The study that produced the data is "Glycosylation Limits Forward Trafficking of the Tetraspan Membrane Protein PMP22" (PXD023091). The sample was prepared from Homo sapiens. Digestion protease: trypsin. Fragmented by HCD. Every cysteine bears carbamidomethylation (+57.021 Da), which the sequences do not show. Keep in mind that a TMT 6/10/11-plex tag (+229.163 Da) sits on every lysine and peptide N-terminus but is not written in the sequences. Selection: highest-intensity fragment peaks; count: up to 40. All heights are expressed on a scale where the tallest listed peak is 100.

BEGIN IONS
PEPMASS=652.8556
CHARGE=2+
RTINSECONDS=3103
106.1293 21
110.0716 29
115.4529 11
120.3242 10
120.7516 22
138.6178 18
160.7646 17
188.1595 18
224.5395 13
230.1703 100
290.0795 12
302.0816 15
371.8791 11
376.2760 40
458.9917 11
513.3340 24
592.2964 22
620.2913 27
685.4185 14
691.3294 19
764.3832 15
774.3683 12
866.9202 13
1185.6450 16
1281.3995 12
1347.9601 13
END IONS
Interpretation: M(ox)ENAHTK - 80%; M(ox)ENATHK - 10%
These differ by one swap of neighbours.
Matched peaks (top candidate):
ion	m/z
y1	376.2760
y4	685.4185
b3	620.2913
b4	691.3294
a3	592.2964
imm(H)	110.0716
cleaved tag	230.1703